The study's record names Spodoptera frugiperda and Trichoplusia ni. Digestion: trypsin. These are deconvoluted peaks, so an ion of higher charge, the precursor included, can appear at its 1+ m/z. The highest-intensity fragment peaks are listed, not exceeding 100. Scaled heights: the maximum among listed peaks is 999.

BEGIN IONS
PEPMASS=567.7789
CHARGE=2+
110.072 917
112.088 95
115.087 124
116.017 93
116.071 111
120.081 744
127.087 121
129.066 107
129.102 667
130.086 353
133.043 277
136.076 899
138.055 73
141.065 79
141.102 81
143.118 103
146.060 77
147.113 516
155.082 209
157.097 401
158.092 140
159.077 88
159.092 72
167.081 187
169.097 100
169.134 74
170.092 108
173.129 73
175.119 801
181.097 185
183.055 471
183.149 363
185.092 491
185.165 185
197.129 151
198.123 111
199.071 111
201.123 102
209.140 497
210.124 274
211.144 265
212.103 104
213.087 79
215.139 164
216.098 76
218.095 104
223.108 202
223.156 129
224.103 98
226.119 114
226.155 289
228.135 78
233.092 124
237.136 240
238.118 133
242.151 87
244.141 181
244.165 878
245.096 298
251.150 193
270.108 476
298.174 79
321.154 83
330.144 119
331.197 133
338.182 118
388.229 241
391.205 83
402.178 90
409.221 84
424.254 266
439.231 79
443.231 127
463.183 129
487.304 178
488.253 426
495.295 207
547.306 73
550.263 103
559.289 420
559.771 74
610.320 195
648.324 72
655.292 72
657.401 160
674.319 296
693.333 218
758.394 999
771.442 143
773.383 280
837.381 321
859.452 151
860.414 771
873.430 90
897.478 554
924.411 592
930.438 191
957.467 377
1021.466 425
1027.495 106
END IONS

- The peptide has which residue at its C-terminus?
  That is lysine (K).

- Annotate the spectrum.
  136.076 immonium Y, 244.165 y2, 860.414 y8-CH4SO, 129.102 y1-H2O, 924.411 y8, 147.113 y1, 488.253 y4, 1021.466 y9, 559.289 y5, 957.467 y9-CH4SO, 183.149 a2, 130.086 y1-NH3, 837.381 y7, 674.319 y6, 226.155 y2-H2O, 773.383 y7-CH4SO, 424.254 y4-CH4SO, 211.144 b2, 495.295 y5-CH4SO, 610.320 y6-CH4SO, 463.183 int PSYD, 443.231 b4-H2O, 391.205 y3, 298.174 b3

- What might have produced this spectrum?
  1. LPSYDAPM(ox)PK, 0.99

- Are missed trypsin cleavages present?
  It has none.

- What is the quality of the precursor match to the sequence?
  Calculation gives m/z 567.7786, hence an error of +0.5 ppm.

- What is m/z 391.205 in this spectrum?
  The signal at m/z 391.205 is annotated y3: the last 3 residues (MPK), charge 1+.